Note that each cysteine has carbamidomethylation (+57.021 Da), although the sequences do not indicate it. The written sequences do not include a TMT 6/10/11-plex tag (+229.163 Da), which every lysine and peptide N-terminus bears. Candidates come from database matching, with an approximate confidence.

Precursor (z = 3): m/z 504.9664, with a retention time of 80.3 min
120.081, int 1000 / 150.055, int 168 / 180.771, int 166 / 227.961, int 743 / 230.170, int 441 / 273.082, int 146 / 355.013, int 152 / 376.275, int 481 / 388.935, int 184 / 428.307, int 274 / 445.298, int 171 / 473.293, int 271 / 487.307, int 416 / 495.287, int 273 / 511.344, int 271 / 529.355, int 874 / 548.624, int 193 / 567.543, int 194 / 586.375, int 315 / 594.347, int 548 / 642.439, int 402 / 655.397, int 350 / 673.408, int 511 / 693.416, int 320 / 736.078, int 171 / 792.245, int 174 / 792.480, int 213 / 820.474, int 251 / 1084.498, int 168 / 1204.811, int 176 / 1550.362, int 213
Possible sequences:
  GSVLSFVSMK, 99%
Modified residues: only the fixed ones
Precursor error: -0.9 ppm
Backbone bonds with an ion: 6 of 9
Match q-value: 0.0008
Protein's organism: Drosophila melanogaster
Ion assignments:
* 120.081 = immonium F
* 594.347 = y3
* 673.408 = b5
* 376.275 = y1
* 230.170 = whole tag
* 655.397 = b5-H2O
* 693.416 = y4
* 586.375 = b4
* 473.293 = b3
* 820.474 = b6
* 792.480 = a6
* 445.298 = a3

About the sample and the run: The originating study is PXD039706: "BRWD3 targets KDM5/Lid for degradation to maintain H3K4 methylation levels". The sample is from Drosophila melanogaster. Recorded for this sample: material: embryos; time: 18-24 h after egg laying; extract: anti-HA immunoprecipitation; mixed conditions: BRWD3-HA IP and Oregon-R control IP, 3 replicates each. Digested with trypsin. The spectra come from Orbitrap Fusion, and fragmentation was by HCD.